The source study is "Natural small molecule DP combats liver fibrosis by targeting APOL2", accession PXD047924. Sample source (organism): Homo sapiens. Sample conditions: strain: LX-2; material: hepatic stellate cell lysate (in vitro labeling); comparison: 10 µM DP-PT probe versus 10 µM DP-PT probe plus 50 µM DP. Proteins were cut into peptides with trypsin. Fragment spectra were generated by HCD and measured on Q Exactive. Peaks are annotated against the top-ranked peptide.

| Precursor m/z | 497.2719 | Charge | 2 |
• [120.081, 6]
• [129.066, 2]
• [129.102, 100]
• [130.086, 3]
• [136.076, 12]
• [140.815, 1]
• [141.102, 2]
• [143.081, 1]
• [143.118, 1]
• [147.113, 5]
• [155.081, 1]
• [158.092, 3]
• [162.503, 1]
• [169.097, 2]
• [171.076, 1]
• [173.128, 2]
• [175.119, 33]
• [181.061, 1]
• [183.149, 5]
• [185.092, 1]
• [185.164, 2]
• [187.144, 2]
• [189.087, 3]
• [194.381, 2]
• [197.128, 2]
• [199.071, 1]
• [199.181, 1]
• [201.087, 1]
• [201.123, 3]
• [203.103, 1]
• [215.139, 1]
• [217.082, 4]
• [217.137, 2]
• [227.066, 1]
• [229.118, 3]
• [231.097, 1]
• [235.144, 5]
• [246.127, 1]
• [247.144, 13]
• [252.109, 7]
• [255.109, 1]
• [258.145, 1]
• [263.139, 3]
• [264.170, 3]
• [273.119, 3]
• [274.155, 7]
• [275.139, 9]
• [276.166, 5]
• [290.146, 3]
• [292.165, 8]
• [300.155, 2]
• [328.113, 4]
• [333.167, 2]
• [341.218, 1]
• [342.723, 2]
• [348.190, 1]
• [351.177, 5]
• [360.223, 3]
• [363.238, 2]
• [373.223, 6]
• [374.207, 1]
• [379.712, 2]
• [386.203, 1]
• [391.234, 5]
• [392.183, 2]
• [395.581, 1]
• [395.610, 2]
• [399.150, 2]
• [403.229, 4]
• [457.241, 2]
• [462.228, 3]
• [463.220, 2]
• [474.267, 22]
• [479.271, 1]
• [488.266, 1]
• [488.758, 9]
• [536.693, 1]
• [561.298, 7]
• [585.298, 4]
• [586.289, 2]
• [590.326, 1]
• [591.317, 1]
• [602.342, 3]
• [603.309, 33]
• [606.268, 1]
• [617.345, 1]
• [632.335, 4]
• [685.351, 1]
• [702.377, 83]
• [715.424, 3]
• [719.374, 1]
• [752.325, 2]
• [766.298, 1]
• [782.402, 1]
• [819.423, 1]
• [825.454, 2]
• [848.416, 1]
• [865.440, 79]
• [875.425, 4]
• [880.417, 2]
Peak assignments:
147.113: y1
403.229: y3
474.267: y4
603.309: y5
702.377: y6
865.440: y7
292.165: b2
391.234: b3
591.317: b5
719.374: b6
129.102: y1-18
130.086: y1-17
258.145: y2-17
386.203: y3-17
457.241: y4-17
585.298: y5-18
685.351: y6-17
848.416: y7-17
274.155: b2-18
275.139: b2-17
373.223: b3-18
374.207: b3-17
264.170: a2
363.238: a3
488.266: precursor-18^2
488.758: precursor-17^2
201.087: internal EA
201.123: internal VE-28
229.118: internal VE
235.144: internal YV-28
263.139: internal YV
300.155: internal VEA
392.183: internal YVE
463.220: internal YVEA
136.076: Imm-Y
Candidate: KYVEAQQK (99%)
Precursor error: +0.2 ppm
Cleavages seen: 7 of 7
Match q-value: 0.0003
Measured neutral mass: 992.529 Da
Specificity: one end was not made by the enzyme